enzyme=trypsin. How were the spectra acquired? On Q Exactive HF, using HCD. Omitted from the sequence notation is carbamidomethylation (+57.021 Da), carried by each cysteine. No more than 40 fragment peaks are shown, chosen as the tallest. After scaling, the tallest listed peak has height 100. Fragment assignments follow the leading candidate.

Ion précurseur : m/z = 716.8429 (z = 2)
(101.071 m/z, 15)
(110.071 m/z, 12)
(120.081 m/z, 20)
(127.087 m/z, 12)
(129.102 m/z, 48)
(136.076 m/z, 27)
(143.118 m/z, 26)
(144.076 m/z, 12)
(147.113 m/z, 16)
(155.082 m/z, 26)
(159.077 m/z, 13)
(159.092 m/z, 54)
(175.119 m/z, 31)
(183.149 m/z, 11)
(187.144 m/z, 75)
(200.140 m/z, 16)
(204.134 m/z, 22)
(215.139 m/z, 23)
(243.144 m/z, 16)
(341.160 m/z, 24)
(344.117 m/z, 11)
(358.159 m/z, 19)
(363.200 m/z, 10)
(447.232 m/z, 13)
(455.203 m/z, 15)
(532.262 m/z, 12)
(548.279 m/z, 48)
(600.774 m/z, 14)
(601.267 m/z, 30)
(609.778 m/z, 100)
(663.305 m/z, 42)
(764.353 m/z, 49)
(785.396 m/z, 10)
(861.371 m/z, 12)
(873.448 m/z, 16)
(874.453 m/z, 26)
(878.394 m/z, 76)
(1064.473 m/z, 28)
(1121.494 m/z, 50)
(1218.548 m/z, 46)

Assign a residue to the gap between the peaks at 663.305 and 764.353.
Difference 101.048, in line with threonine (T) (residue mass 101.048).

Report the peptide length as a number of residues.
It has 13 residues.

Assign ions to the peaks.
175.119 is y1+ | 447.232 is y4+ | 548.279 is y5+ | 663.305 is y6+ | 764.353 is y7+ | 878.394 is y8+ | 1064.473 is y9+ | 1121.494 is y10+ | 1218.548 is y11+ | 609.778 is y11++ | 215.139 is b2+ | 861.371 is y8-NH3+ | 600.774 is y11-H2O++ | 601.267 is y11-NH3++ | 187.144 is a2+ | 127.087 is internal PG-CO | 155.082 is internal PG | 341.160 is internal PGW | 455.203 is internal PGWN | 159.092 is immonium W

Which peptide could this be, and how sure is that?
TLPGWNTDTSNAR, 99%

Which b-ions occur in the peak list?
b2.